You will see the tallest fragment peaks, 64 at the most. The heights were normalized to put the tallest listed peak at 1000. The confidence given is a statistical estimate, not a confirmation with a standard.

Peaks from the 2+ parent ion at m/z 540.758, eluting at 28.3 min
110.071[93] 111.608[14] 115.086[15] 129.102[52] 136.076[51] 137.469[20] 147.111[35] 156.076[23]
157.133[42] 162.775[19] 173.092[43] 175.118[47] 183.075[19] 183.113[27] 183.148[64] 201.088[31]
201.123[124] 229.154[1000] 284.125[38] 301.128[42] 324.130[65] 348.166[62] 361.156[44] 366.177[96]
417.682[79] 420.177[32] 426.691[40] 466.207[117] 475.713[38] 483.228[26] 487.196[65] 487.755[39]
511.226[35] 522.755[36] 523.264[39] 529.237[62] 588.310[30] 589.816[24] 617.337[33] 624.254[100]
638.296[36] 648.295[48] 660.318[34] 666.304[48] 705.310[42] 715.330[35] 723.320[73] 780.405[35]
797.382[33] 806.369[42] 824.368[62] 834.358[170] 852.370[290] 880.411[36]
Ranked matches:
#1 EVHYHGEPI | 0.95
Modified residues: none | Chemical formula: C49H69N13O15 | Bond coverage: 5 of 8 | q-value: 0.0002 | Protein: Arrestin-C (ARR3, P36575) | Species: Homo sapiens | Observed mass: 1079.501 Da
Peaks accounted for: [(110.071, "Imm-H"), (136.076, "Imm-Y"), (201.123, "a2"), (229.154, "y2"), (284.125, "int. GEP"), (301.128, "int. HY"), (324.130, "int. HGE"), (348.166, "b3-H2O"), (366.177, "b3"), (417.682, "b7-H2O(2+)"), (426.691, "b7(2+)"), (466.207, "b8-H2O(2+)"), (487.196, "int. YHGE"), (511.226, "b4-H2O"), (529.237, "b4"), (648.295, "b5-H2O"), (666.304, "b5"), (705.310, "b6-H2O"), (715.330, "y6"), (723.320, "b6"), (824.368, "a7"), (834.358, "b7-H2O"), (852.370, "b7")]

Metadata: Sample source (organism): Homo sapiens. Conditions of this sample: material: retinal pigment epithelium, organelle-enriched fraction; clinical group: early AMD (Minnesota Grading System stage 2). Enzyme used for proteolysis: trypsin. These spectra were measured on Orbitrap Fusion Lumos.